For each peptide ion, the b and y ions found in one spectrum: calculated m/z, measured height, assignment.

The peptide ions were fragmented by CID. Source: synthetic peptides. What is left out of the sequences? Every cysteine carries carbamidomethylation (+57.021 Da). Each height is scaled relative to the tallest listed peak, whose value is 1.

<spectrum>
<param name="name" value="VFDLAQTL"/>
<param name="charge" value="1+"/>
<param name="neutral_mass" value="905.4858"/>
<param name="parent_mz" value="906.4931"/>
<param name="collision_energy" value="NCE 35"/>
<mz>361.208 362.171 432.245 475.255 545.329 546.292 660.356 674.351 775.398</mz>
<relInt>0.06 0.06 0.04 0.08 0.04 0.28 0.07 0.71 1.00</relInt>
<label>"y3" "b3" "y4" "b4" "y5" "b5" "y6" "b6" "b7"</label>
</spectrum>

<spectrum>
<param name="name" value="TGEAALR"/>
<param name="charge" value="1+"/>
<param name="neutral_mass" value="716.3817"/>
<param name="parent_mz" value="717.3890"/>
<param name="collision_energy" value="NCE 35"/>
<mz>288.203 359.240 430.277 543.277 559.320 616.341</mz>
<relInt>0.05 0.07 1.00 0.09 0.03 0.03</relInt>
<label>"y2" "y3" "y4" "b6" "y5" "y6"</label>
</spectrum>

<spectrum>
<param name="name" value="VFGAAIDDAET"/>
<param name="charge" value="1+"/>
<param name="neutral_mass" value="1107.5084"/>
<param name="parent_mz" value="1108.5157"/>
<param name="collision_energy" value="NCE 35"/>
<mz>446.240 559.324 663.283 674.351 734.320 789.378 805.357 860.415 862.379 989.457 1009.447</mz>
<relInt>0.05 0.16 0.06 0.09 0.05 0.16 0.06 0.33 0.14 1.00 0.01</relInt>
<label>"b5" "b6" "y6" "b7" "y7" "b8" "y8" "b9" "y9" "b10" "y10"</label>
</spectrum>

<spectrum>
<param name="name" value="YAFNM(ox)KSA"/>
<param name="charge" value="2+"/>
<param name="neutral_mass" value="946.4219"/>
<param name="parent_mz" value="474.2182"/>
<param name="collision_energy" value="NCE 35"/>
<mz>177.087 235.108 305.182 357.168 382.176 386.178 392.687 429.694 452.217 496.219 566.260 643.254 713.329 771.349 784.366 858.381</mz>
<relInt>0.05 0.47 0.05 0.36 0.08 0.03 0.12 0.35 0.11 0.02 0.32 0.04 1.00 0.13 0.12 0.02</relInt>
<label>"y2" "b2" "y3" "y6(2+)" "b3" "b6(2+)" "y7(2+)" "b7(2+)" "y4" "b4" "y5" "b5" "y6" "b6" "y7" "b7"</label>
</spectrum>

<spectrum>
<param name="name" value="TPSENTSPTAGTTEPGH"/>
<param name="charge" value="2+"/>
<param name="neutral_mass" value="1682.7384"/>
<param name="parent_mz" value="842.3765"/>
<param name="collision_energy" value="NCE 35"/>
<mz>286.140 310.151 415.182 439.194 484.228 529.225 540.241 578.267 630.273 641.289 698.310 717.305 743.326 769.348 791.853 814.358 870.395 915.405 967.448 986.443 1043.464 1054.480 1144.512 1155.528 1245.559 1269.571 1374.602 1398.613 1485.645 1528.676</mz>
<relInt>0.02 0.42 0.06 0.04 0.02 0.08 0.06 0.01 0.10 0.07 0.27 0.14 0.07 0.24 0.10 0.02 0.05 0.03 1.00 0.07 0.02 0.33 0.04 0.15 0.04 0.13 0.35 0.02 0.03 0.04</relInt>
<label>"b3" "y3" "b4" "y4" "y10(2+)" "b5" "y5" "y12(2+)" "b6" "y6" "y7" "b7" "y15(2+)" "y8" "y16(2+)" "b8" "y9" "b9" "y10" "b10" "b11" "y11" "b12" "y12" "b13" "y13" "b14" "y14" "y15" "b16"</label>
</spectrum>

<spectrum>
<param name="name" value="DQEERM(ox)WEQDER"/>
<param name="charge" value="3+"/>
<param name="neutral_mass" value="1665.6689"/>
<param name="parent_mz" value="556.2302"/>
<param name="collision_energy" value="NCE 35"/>
<mz>175.119 244.093 304.162 338.648 373.135 403.161 419.188 431.688 496.201 502.178 505.206 547.247 560.722 583.256 624.751 647.778 658.279 676.290 682.265 712.299 746.786 805.315 862.369 991.394 1120.436</mz>
<relInt>0.01 0.12 0.15 0.01 0.04 0.03 0.06 0.03 0.08 0.03 0.01 0.39 0.01 0.09 0.04 0.25 0.03 0.11 0.13 1.00 0.01 0.03 0.04 0.03 0.02</relInt>
<label>"y1" "b2" "y2" "y5(2+)" "b3" "b6(2+)" "y3" "y6(2+)" "b7(2+)" "b4" "y7(2+)" "y4" "b8(2+)" "y8(2+)" "b9(2+)" "y9(2+)" "b5" "y5" "b10(2+)" "y10(2+)" "b11(2+)" "b6" "y6" "b7" "b8"</label>
</spectrum>

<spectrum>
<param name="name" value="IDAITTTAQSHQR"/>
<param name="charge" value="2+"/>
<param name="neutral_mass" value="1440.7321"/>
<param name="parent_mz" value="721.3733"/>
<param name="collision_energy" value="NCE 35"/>
<mz>229.118 300.155 303.178 413.239 414.210 440.236 464.733 514.287 515.257 527.268 570.288 571.799 607.318 615.335 634.318 655.327 664.831 726.364 787.420 827.412 915.478 928.460 1002.510 1029.507 1139.569 1142.591 1213.628 1267.628</mz>
<relInt>0.08 0.23 0.10 0.06 0.03 0.15 0.05 0.05 0.30 0.40 0.01 0.24 0.82 0.02 0.02 0.36 0.19 0.14 0.03 0.50 0.03 0.57 0.02 1.00 0.09 0.05 0.02 0.08</relInt>
<label>"b2" "b3" "y2" "b4" "y7(2+)" "y3" "y8(2+)" "b5" "y9(2+)" "y4" "b11(2+)" "y10(2+)" "y11(2+)" "b6" "b12(2+)" "y5" "y12(2+)" "y6" "b8" "y7" "b9" "y8" "b10" "y9" "b11" "y10" "y11" "b12"</label>
</spectrum>

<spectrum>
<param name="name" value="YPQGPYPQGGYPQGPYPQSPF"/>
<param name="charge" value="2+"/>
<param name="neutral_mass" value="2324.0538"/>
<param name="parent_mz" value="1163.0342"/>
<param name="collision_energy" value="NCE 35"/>
<mz>350.171 575.282 706.320 835.398 892.420 931.431 988.452 1045.474 1117.531 1208.537 1280.595 1305.590 1337.616 1394.638 1433.648 1490.670 1619.749 1750.786 1936.886 1975.897</mz>
<relInt>0.05 0.39 0.11 0.08 0.37 0.06 0.03 0.06 0.86 1.00 0.05 0.02 0.02 0.06 0.44 0.09 0.14 0.41 0.01 0.08</relInt>
<label>"y3" "y5" "b6" "y7" "y8" "b8" "b9" "b10" "y10" "b11" "y11" "b12" "y12" "y13" "b13" "b14" "y15" "b16" "y18" "b18"</label>
</spectrum>

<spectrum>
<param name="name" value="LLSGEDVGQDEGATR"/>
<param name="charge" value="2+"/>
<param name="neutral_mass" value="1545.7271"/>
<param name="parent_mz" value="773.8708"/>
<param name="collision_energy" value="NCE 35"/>
<mz>227.175 276.167 314.207 347.204 371.229 404.225 500.271 533.268 588.760 615.298 617.271 648.295 660.787 714.367 717.329 833.375 899.447 932.443 1014.474 1047.470 1143.516 1176.513 1200.538 1233.534 1271.575 1320.566 1372.623</mz>
<relInt>0.02 0.04 0.03 0.02 0.04 0.11 0.04 0.16 0.01 0.13 0.04 0.21 0.54 0.28 0.09 1.00 0.08 0.25 0.09 0.25 0.05 0.05 0.01 0.11 0.03 0.20 0.03</relInt>
<label>"b2" "y2" "b3" "y3" "b4" "y4" "b5" "y5" "y11(2+)" "b6" "y12(2+)" "y6" "y13(2+)" "b7" "y14(2+)" "y8" "b9" "y9" "b10" "y10" "b11" "y11" "b12" "y12" "b13" "y13" "b14"</label>
</spectrum>

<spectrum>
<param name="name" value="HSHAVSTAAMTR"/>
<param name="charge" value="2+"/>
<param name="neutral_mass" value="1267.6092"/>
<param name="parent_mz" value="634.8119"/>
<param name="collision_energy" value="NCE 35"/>
<mz>225.098 276.167 325.668 362.157 407.207 431.712 433.194 478.244 497.232 522.766 532.263 549.281 566.282 619.295 650.329 720.342 737.361 791.379 836.429 862.417 907.467 993.457 1044.526 1094.505 1131.557</mz>
<relInt>0.26 0.02 0.02 0.02 0.03 0.01 0.11 0.09 0.01 1.00 0.15 0.08 0.39 0.05 0.09 0.02 0.41 0.04 0.48 0.03 0.58 0.03 0.82 0.05 0.11</relInt>
<label>"b2" "y2" "y6(2+)" "b3" "y3" "b9(2+)" "b4" "y4" "b10(2+)" "y10(2+)" "b5" "y5" "y11(2+)" "b6" "y6" "b7" "y7" "b8" "y8" "b9" "y9" "b10" "y10" "b11" "y11"</label>
</spectrum>